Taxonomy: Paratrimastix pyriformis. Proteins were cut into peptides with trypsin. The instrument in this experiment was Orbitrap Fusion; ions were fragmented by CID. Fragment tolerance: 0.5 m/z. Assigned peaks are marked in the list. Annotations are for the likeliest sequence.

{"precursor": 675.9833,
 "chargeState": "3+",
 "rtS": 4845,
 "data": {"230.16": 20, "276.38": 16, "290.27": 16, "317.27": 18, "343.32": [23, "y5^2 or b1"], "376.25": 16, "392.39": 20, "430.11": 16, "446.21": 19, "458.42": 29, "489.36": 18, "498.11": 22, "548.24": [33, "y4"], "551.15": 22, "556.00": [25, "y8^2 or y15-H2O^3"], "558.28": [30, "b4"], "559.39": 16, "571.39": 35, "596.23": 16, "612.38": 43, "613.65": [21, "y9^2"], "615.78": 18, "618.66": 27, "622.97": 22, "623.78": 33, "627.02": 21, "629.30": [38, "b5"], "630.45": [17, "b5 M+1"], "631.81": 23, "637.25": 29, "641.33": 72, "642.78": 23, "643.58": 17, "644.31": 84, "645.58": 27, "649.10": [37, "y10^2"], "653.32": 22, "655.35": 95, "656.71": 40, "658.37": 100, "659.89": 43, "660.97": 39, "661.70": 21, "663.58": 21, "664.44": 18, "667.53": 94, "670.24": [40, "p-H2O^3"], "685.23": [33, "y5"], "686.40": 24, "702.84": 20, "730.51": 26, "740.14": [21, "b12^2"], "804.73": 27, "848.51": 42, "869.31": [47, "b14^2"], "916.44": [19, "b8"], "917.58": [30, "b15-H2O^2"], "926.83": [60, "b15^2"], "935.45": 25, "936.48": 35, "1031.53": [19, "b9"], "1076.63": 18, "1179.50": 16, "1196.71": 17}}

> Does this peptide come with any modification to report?
Yes, a TMT 6/10/11-plex tag on the N-terminus.

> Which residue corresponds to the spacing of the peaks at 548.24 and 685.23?
Delta = 136.99; match: histidine (H) (residue mass 137.06).

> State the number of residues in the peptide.
The peptide is 16 residues long.

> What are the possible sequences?
[+229.1629]-LGSAATADDFYHEEDR (99%)

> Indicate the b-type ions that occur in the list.
b4, b5, b8, b9, b12, b14 and b15.

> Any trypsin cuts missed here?
Count: 0.

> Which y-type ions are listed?
y4, y5, y9 and y10.

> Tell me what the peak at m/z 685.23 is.
The ion observed at m/z 685.23 is y5. It represents the last 5 residues (HEEDR), charge 1+.